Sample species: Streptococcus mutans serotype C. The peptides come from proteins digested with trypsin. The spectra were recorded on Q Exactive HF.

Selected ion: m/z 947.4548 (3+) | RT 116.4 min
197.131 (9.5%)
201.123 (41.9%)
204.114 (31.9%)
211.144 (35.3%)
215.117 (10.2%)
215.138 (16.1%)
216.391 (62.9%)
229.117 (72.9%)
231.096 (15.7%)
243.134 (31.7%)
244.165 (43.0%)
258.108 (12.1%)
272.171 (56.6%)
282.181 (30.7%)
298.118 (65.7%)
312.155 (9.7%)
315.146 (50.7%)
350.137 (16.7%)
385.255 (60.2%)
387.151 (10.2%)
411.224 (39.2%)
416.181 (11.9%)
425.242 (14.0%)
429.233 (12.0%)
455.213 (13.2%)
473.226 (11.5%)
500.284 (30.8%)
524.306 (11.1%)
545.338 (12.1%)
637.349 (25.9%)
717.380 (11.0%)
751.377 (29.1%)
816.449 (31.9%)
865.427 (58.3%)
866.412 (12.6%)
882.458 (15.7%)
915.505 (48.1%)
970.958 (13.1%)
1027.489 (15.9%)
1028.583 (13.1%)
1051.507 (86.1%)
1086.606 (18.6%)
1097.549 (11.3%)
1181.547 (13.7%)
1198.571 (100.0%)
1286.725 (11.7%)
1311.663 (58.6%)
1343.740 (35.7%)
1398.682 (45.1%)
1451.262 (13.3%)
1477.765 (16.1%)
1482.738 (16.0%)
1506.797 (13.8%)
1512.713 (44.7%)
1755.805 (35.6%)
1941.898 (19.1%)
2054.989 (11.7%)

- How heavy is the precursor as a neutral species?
  Neutral mass = 3 × (m/z − 1.00728) = 2839.343 Da.

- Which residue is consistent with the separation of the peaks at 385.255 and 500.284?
  The match is aspartate (D): gap 115.029, residue mass 115.027.

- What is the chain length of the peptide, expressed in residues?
  It contains 23 residues.

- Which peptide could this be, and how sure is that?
  WQTELELGQGWNSLFWNNHDLPR
Confidence: near certain

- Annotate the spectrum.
  int. SL (201.123); int. LP (211.144); int. EL-CO (215.138); int. DL (229.117); int. TE (231.096); int. EL (243.134); y2 (272.171); b2-NH3 (298.118); b2 (315.146); y3 (385.255); int. TELE (473.226); y4 (500.284); y5 (637.349); y6 (751.377); y7 (865.427); y16 2+ (970.958); y17 2+ (1027.489); y8 (1051.507); y9-NH3 (1181.547); y9 (1198.571); y10 (1311.663); y11 (1398.682); y12 (1512.713); y14 (1755.805)

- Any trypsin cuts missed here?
  Missed sites: 0.